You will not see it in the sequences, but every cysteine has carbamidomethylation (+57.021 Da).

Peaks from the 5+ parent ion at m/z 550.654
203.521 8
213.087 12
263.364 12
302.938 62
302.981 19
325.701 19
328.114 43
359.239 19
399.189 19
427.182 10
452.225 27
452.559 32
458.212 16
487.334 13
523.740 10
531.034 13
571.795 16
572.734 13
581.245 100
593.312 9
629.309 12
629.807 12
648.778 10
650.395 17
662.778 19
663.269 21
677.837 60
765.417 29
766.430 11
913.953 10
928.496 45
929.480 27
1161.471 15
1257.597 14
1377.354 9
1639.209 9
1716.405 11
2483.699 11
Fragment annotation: y(3) (359.239); y(4) (487.334); y(5) (650.395); y(5)^2+ (325.701); y(6) (765.417); y(7) (928.496); y(9)^2+ (571.795); y(10) (1257.597); y(10)^2+ (629.309); y(11)^2+ (677.837); y(11)^3+ (452.225); b(7)^2+ (458.212); b(8)^2+ (523.740); b(9) (1161.471); b(9)^2+ (581.245); b(10)^2+ (662.778); b(9)-NH3^2+ (572.734); internal-PD (213.087); internal-PDD (328.114); internal-PDDV (427.182); y(11)^3+ iso1 (452.559); y(10)^2+ iso1 (629.807)
Matches:
#1 KRDQEEEMDYAPDDVYDYKIAR: 99%
Mods: none; Chemical formula: C118H177N31O43S; Theoretical neutral mass: 2748.2337 Da; Intensity explained: 68%; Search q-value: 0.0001; Neutral mass: 2748.234 Da; Order not shown by the fragments: K1-E7, D14-V15, I20-R22

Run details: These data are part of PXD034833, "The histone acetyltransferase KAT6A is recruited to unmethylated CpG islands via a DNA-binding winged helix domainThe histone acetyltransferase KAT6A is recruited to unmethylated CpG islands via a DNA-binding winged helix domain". In terms of species, the sample is from Homo sapiens. Protein digestion was performed with trypsin. Tandem mass spectra were obtained on Q Exactive HF by means of HCD fragmentation.